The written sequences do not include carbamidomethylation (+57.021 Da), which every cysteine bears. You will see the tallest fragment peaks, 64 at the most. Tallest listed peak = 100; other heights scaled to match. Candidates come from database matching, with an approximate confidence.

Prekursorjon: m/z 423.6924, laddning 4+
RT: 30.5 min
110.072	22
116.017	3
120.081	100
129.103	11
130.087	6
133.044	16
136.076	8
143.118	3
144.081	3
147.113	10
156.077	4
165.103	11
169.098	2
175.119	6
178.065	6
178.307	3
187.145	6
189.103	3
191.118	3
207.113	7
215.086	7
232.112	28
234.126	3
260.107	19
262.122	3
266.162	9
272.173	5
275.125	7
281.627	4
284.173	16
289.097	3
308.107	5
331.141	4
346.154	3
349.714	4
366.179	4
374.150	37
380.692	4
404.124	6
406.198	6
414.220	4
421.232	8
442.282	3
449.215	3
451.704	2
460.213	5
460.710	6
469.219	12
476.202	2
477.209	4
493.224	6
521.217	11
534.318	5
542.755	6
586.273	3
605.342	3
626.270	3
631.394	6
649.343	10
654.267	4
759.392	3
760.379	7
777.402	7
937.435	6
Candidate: CVNFSFCQDLHHK
Chance of being right: 0.99
Modified residues: only the fixed ones
Mass error: +3.6 ppm
Backbone bonds with an ion: 11 of 12
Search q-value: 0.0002
Protein: Insulin receptor (INSR, P06213)
Residues: 280-292
Species: Homo sapiens
Measured neutral mass: 1690.740 Da
Order taken from the database: C1-V2
Peak annotations:
mz,ion
147.113,y1
284.173,y2
421.232,y3
534.318,y4
649.343,y5
777.402,y6
937.435,y7
469.219,y7^2
542.755,y8^2
586.273,y9^2
260.107,b2
374.150,b3
521.217,b4
129.103,y1-H2O
130.087,y1-NH3
266.162,y2-H2O
759.392,y6-H2O
760.379,y6-NH3
380.692,y6-NH3^2
460.213,y7-H2O^2
460.710,y7-NH3^2
133.044,a1
232.112,a2
346.154,a3
493.224,a4
275.125,internal HH
289.097,internal CQ
308.107,internal FC
366.179,internal DLH
404.124,internal CQD
110.072,immonium H
120.081,immonium F

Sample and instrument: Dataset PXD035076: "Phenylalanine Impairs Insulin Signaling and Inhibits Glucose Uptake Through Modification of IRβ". Derived from Homo sapiens. Sample details: strain: HepG2; material: cells; genotype: ectopic expression of FLAG-tagged insulin receptor; extract: anti-FLAG immunoprecipitation of insulin receptor, on-bead trypsin digest. Digest: trypsin. The instrument in this experiment was Orbitrap Fusion Lumos; ions were fragmented by HCD.